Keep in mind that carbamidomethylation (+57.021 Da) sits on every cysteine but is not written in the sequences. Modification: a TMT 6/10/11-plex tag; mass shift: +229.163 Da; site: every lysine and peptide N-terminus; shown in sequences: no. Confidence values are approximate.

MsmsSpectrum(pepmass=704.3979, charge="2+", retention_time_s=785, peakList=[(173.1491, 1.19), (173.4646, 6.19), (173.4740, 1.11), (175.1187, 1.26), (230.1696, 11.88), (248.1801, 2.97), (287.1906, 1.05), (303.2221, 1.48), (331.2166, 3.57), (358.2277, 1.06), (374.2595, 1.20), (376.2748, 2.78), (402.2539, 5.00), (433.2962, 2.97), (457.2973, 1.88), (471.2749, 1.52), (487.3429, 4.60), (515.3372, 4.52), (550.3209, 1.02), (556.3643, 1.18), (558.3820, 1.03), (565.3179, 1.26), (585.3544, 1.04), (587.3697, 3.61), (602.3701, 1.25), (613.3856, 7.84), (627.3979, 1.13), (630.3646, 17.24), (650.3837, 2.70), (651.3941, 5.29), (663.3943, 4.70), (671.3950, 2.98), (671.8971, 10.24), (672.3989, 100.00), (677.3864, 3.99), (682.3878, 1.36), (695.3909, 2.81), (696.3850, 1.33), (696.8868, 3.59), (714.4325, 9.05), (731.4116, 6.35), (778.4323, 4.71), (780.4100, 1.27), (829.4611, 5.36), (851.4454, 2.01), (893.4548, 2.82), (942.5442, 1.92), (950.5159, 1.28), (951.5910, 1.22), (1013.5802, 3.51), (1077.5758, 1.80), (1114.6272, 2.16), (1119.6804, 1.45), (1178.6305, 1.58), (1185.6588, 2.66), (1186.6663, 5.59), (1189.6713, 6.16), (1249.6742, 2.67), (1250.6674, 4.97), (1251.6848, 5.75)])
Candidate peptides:
1) TAIDTPM[+15.9949]GK (firm, 99%)
Formula: C55[13C]8H108N12[15N]2O19S; Calculated mass: 1406.7845 Da; Precursor error: -2.3 ppm; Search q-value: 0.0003; Source protein: Pentafunctional AROM polypeptide (CTHT_0008860, G0S061); Order taken from the database: P6-M7
Peak identities: 230.1696 is tag ion; 303.2221 is a1; 331.2166 is b1; 374.2595 is a2; 376.2748 is y1; 402.2539 is b2; 433.2962 is y2; 487.3429 is a3; 515.3372 is b3; 602.3701 is a4; 613.3856 is y4-CH4SO; 630.3646 is b4; 672.3989 is precursor-CH4SO++; 677.3864 is y4; 695.3909 is precursor-H2O++; 714.4325 is y5-CH4SO; 731.4116 is b5; 778.4323 is y5; 829.4611 is y6-CH4SO; 893.4548 is y6; 942.5442 is y7-CH4SO; 1013.5802 is y8-CH4SO; 1077.5758 is y8

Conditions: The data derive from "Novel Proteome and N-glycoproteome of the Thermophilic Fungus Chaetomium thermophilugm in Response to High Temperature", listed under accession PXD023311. Sample organism: Thermochaetoides thermophila. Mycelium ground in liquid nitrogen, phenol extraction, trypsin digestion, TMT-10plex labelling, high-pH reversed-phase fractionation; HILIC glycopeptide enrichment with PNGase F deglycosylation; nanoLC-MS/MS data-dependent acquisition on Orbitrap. The sample: strain: CGMCC 3.17990; material: mycelium; medium: CCM medium; time: 3 days growth; temperature: 30, 50 and 55 °C mixed in one TMT set; fraction: 1. Digestion enzyme: trypsin. Acquired on Q Exactive Plus with HCD.